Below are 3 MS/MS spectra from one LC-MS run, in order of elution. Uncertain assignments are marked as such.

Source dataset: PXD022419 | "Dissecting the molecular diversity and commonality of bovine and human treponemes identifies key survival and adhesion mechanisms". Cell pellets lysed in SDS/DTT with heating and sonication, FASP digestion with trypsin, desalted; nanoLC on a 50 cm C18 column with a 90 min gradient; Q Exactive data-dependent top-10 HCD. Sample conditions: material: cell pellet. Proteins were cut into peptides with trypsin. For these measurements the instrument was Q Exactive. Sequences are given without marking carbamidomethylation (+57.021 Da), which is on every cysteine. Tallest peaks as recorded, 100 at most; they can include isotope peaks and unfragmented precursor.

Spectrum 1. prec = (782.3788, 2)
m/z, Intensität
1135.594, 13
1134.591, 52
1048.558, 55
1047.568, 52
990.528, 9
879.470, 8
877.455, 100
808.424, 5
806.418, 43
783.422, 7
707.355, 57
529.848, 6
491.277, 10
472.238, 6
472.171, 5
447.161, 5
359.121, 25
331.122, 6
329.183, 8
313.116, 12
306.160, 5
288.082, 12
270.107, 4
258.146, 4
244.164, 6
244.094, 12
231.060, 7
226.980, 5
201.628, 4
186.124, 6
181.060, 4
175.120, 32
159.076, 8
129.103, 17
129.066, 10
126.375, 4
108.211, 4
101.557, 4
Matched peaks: none made
Putative peptide: no reliable match

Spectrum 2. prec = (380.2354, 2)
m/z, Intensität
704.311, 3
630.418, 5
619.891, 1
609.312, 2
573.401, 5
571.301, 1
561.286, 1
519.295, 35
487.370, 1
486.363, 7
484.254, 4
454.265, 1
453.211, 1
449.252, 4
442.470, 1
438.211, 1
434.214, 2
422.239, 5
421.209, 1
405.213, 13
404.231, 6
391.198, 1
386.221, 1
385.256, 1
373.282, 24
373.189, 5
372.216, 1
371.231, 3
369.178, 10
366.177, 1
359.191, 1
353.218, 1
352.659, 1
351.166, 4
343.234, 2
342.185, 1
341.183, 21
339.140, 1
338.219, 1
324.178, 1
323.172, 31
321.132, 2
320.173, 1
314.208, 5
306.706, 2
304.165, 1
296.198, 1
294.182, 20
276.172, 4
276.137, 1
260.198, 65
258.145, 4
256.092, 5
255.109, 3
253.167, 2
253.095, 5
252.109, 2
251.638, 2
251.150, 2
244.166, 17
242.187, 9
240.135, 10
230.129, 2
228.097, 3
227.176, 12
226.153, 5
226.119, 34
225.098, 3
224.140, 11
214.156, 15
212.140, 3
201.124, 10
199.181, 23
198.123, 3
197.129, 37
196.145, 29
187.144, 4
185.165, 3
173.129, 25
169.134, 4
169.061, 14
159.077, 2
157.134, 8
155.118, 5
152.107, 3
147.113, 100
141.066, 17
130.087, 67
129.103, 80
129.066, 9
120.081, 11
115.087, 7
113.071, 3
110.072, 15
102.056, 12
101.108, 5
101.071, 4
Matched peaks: imm. K 101.11; a1 102.06; y1-H2O 129.10; y1-NH3 130.09; y1 147.11; a2 159.08; b2-H2O 169.06; internal GSL-H2O 240.14; y2-H2O 242.19; b3-H2O 256.09; internal GSL 258.15; y2 260.20; internal SLI-H2O 296.20; y6-H2O(2+) 306.71; internal SLI 314.21; b4-H2O 369.18; prec-H2O(2+) 371.23; y3 373.28; y4 486.36; y4 13C 487.37; y5 573.40; y6 630.42
Putative peptide: EGSLILK
Probability: 98%
Molecular formula: C34H62N8O11 | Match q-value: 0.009

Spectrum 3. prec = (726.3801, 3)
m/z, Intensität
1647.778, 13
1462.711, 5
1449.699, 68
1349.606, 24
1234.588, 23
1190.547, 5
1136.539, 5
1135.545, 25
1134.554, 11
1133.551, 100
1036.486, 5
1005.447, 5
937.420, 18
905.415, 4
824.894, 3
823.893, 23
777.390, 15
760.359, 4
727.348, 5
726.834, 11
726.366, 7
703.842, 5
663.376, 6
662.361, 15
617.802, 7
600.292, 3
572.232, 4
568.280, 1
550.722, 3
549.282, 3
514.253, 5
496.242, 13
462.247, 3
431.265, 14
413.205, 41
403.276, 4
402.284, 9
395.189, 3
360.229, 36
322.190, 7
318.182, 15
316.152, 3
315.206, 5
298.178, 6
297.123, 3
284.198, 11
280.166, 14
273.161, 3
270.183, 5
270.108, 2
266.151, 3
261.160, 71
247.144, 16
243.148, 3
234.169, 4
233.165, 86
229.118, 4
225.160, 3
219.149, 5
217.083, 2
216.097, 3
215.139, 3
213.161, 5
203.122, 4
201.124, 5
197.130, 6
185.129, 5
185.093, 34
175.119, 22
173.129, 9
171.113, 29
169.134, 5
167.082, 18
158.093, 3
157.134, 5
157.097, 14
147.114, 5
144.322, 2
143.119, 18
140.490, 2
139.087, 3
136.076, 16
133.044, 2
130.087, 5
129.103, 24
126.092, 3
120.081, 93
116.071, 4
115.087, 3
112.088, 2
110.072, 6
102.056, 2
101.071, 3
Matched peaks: imm. E 102.06; imm. R-NH3 112.09; imm. F 120.08; y1-H2O 129.10; y1-NH3 130.09; imm. C(cam) 133.04; internal VA-CO 143.12; y1 147.11; internal PS-CO 157.10; internal PS-H2O 167.08; internal VP-CO 169.13; internal VA 171.11; internal SL-CO 173.13; internal PS 185.09; internal VP 197.13; internal SL 201.12; internal DT 217.08; internal FV-CO 219.15; internal LD 229.12; a2 233.17; a2 13C 234.17; b2-H2O 243.15; internal FV 247.14; b2 261.16; internal VAV 270.18; internal PSL-H2O 280.17; internal PSL 298.18; internal SLD 316.15; internal FVA 318.18; b3 360.23; y3 402.28; internal PSLD 413.21; b4 431.27; internal PSLDT 514.25; y10(2+) 617.80; y5 662.36; y6-NH3 760.36; y6 777.39; y14(2+) 823.89; y7 937.42; y8 1036.49; y9 1133.55; y9 13C 1134.55; y10 1234.59; y11 1349.61; y12 1462.71
Putative peptide: LFVAVPSLDTPVCDMEVRK picked at isotope +1
Probability: 90%
Molecular formula: C96H158N24O29S2